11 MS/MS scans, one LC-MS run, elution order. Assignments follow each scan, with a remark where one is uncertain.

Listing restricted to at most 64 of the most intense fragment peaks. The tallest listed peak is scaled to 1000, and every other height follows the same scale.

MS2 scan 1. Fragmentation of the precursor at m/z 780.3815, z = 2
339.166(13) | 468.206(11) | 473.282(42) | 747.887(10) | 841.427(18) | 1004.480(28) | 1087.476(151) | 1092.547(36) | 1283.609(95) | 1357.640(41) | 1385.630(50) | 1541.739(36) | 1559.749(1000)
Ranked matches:
1. [Gln->pyro-Glu]-QVQEAYNRDVGAAR (90%)
Fragment annotation:
- b(3), 339.166
- b(4), 468.206
- y(5), 473.282
- y(8)-NH3, 841.427
- y(9)-NH3, 1004.480
- b(9), 1087.476
- y(10), 1092.547
- a(13), 1357.640
- b(13), 1385.630
- p, 1559.749

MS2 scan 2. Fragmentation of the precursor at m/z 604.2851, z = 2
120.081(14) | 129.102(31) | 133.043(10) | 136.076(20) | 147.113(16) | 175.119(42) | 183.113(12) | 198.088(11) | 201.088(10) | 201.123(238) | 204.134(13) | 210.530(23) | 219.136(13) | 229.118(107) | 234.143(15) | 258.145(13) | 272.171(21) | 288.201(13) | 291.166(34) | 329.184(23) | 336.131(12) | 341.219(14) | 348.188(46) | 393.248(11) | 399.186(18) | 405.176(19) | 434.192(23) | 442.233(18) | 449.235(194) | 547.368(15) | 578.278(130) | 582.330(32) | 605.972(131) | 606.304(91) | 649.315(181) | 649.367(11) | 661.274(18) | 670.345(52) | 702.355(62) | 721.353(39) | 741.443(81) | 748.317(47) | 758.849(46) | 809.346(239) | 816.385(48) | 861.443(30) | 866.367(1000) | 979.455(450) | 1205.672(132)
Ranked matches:
1. DILGC[Carbamidomethyl]AETGSGK (99%)
Fragment annotation:
- y(1)-H2O, 129.102
- imm(C(cam)), 133.043
- y(1), 147.113
- internal AE, 201.088
- a(2), 201.123
- y(2), 204.134
- b(2), 229.118
- y(3), 291.166
- y(4), 348.188
- y(8)++, 405.176
- y(5), 449.235
- y(6), 578.278
- y(7), 649.315
- y(8), 809.346
- y(9), 866.367
- y(10), 979.455

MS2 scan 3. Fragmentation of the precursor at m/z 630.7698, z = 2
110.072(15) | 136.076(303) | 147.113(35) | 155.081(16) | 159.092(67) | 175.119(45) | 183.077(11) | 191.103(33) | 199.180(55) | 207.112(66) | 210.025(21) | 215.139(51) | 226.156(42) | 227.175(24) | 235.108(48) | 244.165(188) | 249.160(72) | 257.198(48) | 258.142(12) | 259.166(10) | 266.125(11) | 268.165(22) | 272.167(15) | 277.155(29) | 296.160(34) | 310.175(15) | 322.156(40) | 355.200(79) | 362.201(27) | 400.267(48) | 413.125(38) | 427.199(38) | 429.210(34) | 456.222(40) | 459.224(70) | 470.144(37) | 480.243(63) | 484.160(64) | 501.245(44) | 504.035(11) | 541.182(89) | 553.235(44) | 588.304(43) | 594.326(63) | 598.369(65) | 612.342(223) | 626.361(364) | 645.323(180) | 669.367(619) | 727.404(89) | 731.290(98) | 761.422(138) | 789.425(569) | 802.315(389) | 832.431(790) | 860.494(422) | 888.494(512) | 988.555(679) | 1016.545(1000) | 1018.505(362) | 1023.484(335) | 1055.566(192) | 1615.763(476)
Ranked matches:
1. [Gln->pyro-Glu]-QALYAC[Carbamidomethyl]DHGATA (90%)
Fragment annotation:
- imm(H), 110.072
- imm(Y), 136.076
- a(2), 155.081
- b(2), 183.077
- y(2), 191.103
- a(3), 268.165
- b(3), 296.160
- y(5), 456.222
- b(4), 459.224
- y(6)-H2O, 553.235
- y(8), 802.315

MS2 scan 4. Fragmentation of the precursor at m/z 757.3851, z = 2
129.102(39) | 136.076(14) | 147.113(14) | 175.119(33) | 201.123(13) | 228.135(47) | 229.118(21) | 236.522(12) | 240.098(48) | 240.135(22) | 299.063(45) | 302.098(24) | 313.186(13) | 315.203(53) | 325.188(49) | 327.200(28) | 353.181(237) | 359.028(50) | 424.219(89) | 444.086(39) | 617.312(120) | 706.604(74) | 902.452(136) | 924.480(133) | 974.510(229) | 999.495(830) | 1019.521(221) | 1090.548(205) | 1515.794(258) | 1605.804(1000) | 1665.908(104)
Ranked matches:
1. [Gln->pyro-Glu]-QQLAADADFAGKPAK (90%)
Fragment annotation:
- y(1)-H2O, 129.102
- y(1), 147.113
- y(2)-NH3, 201.123
- b(2), 240.098
- internal DAD, 302.098
- internal QLA, 313.186
- y(3), 315.203
- a(3), 325.188
- b(3), 353.181
- b(4), 424.219
- y(10), 1019.521
- y(11), 1090.548

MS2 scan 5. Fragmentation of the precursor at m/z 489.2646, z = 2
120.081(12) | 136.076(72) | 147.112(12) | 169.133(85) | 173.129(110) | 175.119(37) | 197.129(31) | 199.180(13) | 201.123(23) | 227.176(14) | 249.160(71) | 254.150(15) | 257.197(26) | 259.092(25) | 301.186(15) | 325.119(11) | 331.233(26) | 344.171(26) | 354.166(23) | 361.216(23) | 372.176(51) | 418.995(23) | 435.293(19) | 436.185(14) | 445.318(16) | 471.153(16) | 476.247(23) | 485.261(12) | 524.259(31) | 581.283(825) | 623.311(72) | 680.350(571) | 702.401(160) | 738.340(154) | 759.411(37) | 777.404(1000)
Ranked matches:
1. TVPVGYWR (99%)
Fragment annotation:
- imm(Y), 136.076
- internal VP-CO, 169.133
- a(2), 173.129
- y(1), 175.119
- internal VP, 197.129
- b(2), 201.123
- internal PVG, 254.150
- y(2)-NH3, 344.171
- y(3), 524.259
- y(4), 581.283
- y(5), 680.350
- y(6), 777.404

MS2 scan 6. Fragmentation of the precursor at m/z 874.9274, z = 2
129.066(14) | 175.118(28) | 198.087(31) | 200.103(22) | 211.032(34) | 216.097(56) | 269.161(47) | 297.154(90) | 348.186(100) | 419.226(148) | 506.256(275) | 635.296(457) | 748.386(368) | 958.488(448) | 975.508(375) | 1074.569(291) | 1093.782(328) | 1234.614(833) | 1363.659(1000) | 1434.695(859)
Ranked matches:
1. GASVAEC[Carbamidomethyl]VQVIESAGGSK (99%)
Fragment annotation:
- b(2), 129.066
- b(3)-H2O, 198.087
- b(3), 216.097
- b(4)-H2O, 297.154
- y(4), 348.186
- y(5), 419.226
- y(6), 506.256
- y(7), 635.296
- y(8), 748.386
- y(10)-NH3, 958.488
- y(10), 975.508
- y(11), 1074.569
- y(12), 1234.614
- y(13), 1363.659
- y(14), 1434.695

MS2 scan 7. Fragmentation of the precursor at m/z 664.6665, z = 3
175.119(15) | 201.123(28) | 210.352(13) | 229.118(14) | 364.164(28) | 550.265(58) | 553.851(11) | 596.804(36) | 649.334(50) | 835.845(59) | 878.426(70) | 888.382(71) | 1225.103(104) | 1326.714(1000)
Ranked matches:
1. DLANGC[Carbamidomethyl]KEILGTAVSVGC[Carbamidomethyl]K (90%)
Fragment annotation:
- a(2), 201.123
- b(2), 229.118
- y(3), 364.164
- y(5), 550.265
- y(6), 649.334
- b(8), 888.382

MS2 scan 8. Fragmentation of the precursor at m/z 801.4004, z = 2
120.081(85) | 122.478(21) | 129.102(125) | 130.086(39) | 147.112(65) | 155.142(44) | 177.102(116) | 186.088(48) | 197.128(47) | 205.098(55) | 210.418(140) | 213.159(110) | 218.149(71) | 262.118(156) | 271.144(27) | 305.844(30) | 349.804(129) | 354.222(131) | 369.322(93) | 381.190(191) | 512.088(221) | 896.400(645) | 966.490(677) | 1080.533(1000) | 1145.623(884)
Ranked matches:
1. GFGFINFKDAESAAK (90%)
Fragment annotation:
- imm(F), 120.081
- y(1)-H2O, 129.102
- y(1)-NH3, 130.086
- y(1), 147.112
- a(2), 177.102
- b(2), 205.098
- y(2), 218.149
- b(3), 262.118
- y(9), 966.490
- y(10), 1080.533

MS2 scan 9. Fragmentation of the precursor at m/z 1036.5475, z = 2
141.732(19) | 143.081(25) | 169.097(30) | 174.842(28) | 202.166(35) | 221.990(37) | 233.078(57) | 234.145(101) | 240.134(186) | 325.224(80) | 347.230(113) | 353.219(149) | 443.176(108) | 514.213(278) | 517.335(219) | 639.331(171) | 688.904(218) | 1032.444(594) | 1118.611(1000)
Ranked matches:
1. AASTPAALEAAGSGVTAEAVLSK (60%)
Fragment annotation:
- b(2), 143.081
- internal PA, 169.097
- y(2), 234.145
- internal PAA, 240.134
- y(3), 347.230
- internal PAAL, 353.219
- y(5), 517.335
- y(12), 1118.611

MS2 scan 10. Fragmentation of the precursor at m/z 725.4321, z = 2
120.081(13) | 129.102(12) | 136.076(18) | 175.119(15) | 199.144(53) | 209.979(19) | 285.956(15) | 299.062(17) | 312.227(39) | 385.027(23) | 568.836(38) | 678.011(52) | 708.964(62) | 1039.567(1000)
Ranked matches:
1. VVLVPGPAQPFAVR (90%)
Fragment annotation:
- imm(F), 120.081
- y(1), 175.119
- b(2), 199.144
- b(3), 312.227
- y(10), 1039.567

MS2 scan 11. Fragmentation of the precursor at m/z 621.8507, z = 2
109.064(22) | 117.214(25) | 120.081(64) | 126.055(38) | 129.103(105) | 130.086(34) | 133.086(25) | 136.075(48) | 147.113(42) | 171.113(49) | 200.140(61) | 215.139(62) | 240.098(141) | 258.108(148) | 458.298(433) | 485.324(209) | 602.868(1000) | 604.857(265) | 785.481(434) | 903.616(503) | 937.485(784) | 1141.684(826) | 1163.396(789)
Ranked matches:
1. [Acetyl]-TNLSDVLPTLK (90%)
Fragment annotation:
- y(1)-H2O, 129.103
- y(1)-NH3, 130.086
- y(1), 147.113
- b(2)-H2O, 240.098
- b(2), 258.108
- y(4), 458.298
- y(7), 785.481

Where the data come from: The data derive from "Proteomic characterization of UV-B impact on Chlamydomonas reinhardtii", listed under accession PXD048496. Origin (species): Chlamydomonas reinhardtii. Conditions of this sample: material: cells, membrane-enriched pellet; treatment: control (UV-B blocked); time: 16 h; medium: High Salt Medium. Proteolysis: trypsin. Recorded on Q Exactive HF.